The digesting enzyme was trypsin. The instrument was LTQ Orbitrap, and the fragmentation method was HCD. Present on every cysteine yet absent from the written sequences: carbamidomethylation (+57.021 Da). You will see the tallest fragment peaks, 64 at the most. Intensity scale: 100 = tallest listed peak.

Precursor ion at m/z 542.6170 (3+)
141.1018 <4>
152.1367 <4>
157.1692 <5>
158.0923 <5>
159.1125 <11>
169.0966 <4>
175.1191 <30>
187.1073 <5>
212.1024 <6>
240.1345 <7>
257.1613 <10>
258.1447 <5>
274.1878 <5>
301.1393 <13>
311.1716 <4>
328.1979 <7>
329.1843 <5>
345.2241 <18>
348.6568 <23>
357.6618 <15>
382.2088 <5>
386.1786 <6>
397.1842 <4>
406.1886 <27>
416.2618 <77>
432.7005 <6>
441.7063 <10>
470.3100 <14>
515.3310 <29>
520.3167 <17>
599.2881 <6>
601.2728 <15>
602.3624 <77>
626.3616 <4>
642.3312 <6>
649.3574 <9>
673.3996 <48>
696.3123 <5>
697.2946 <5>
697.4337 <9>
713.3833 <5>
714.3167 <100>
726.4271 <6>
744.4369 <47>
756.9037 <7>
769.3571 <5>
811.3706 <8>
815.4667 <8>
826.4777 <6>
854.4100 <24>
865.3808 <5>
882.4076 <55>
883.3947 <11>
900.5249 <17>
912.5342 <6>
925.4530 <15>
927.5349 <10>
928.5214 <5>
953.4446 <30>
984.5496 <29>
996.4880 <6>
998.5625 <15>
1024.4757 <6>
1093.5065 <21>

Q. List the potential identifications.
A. [Acetyl]-ASQNRDPAAASVAAVR
Confidence: 0.99

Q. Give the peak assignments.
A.
- b6, 714.3167
- y4, 416.2618
- y6, 602.3624
- b8, 882.4076
- y7, 673.3996
- y8, 744.4369
- y1, 175.1191
- b9, 953.4446
- y5, 515.3310
- b7++, 406.1886
- a8, 854.4100
- b6-H2O++, 348.6568
- b11-H2O, 1093.5065
- y3, 345.2241
- b6++, 357.6618
- a9, 925.4530
- int. SV-CO, 159.1125
- y2-NH3, 257.1613
- b8++, 441.7063
- y13++, 649.3574
- b7, 811.3706
- y9, 815.4667
- y3-NH3, 328.1979
- int. PAA, 240.1345
- y15++, 756.9037
- y8-H2O, 726.4271
- y10, 912.5342
- b8-H2O++, 432.7005
- b5, 599.2881
- a10, 996.4880
- b10, 1024.4757
- int. NRD, 386.1786
- int. ASV, 258.1447
- int. AASV, 329.1843
- y2, 274.1878
- y1-NH3, 158.0923
- b6-H2O, 696.3123
- b8-NH3, 865.3808
- y14++, 713.3833
- int. SV, 187.1073
- b6-NH3, 697.2946
- int. PAAA, 311.1716
- int. PA-CO, 141.1018
- b7-H2O++, 397.1842
- int. PA, 169.0966

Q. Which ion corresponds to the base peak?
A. m/z 714.3167 is identified as b6, representing the first 6 residues (ASQNRD), charge 1+.

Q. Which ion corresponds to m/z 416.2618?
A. That's y4 at m/z 416.2618, in other words the last 4 residues (AAVR), charge 1+.